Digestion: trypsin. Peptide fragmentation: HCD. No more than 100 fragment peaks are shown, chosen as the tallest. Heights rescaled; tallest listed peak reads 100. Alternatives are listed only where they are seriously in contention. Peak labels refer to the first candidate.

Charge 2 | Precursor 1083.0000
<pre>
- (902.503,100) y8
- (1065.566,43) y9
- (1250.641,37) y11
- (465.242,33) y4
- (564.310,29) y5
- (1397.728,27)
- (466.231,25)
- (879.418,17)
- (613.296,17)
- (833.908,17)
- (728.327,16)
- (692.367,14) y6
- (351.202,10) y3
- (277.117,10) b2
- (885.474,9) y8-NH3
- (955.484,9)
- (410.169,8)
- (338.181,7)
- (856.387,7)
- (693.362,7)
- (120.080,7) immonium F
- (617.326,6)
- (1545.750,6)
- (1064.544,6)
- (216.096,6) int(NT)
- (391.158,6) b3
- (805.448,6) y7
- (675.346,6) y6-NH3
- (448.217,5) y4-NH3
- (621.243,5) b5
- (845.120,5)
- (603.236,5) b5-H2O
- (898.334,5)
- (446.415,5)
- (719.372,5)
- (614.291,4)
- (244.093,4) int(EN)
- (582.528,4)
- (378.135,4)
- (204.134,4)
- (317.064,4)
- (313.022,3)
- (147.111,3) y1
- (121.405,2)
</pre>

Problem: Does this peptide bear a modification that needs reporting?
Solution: Yes - oxidation on M6.

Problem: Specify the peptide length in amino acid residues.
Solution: Its length is 18 residues.

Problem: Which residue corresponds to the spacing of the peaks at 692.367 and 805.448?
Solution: A residue mass of 113.084, that of leucine or isoleucine (L/I), matches the observed gap of 113.081.

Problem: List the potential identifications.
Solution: FENTEM(+15.99)FGQYPLQVNGFK (confident)

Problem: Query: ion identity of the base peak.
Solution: The ion y8 gives the peak at m/z 902.503; it corresponds to the last 8 residues (PLQVNGFK), charge 1+.

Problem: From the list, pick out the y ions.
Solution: y1, y3, y4, y5, y6, y7, y8, y9 and y11.

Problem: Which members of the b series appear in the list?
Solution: b2, b3 and b5.